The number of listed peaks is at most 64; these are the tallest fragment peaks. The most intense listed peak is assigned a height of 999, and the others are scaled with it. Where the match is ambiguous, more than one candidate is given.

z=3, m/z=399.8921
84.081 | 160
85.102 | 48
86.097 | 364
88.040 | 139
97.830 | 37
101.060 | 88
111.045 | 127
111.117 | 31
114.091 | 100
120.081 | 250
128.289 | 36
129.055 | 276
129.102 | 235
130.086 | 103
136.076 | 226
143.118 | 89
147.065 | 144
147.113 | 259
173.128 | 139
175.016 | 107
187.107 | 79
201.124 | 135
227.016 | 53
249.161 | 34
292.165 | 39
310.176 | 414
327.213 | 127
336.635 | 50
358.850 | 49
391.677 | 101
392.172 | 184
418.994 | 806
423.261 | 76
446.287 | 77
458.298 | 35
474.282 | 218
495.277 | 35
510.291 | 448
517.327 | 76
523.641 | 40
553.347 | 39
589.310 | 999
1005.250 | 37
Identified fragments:
84.081  immonium K-NH3
86.097  immonium L/I
88.040  immonium D
120.081  immonium F
129.102  y1-H2O
130.086  y1-NH3
136.076  immonium Y
147.113  y1
173.128  int(SL-CO)
187.107  int(VS)
201.124  int(SL)
292.165  y2-H2O
310.176  y2
327.213  b3
423.261  y3
446.287  a4
474.282  b4
510.291  y4
589.310  b5
Potential peptides:
#1 RIGFDVSLYK	high
Modifications: none
Elemental formula: C56H88N14O15
Calculated mass: 1196.6554 Da
Share of listed intensity explained: 63%
Source protein: SusC-like TonB-dependent receptor (Fjoh_0403, A5FMY7)
Protein positions: 757-766
Taxon: Flavobacterium johnsoniae
Stretches of unproven order: R1-G3

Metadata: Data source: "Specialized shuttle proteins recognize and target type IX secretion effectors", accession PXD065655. Source species: Flavobacterium johnsoniae. Sample conditions: strain: CJ1827 (streptomycin-resistant derivative of ATCC 17061); material: cell lysate; medium: Casitone Yeast Extract (CYE); extract: anti-GFP co-immunoprecipitation after DSSO cross-linking. The sample was digested using trypsin. The experiment used Q Exactive Plus as its mass spectrometer. Charge deconvolution was applied to those fragments whose charge was readable.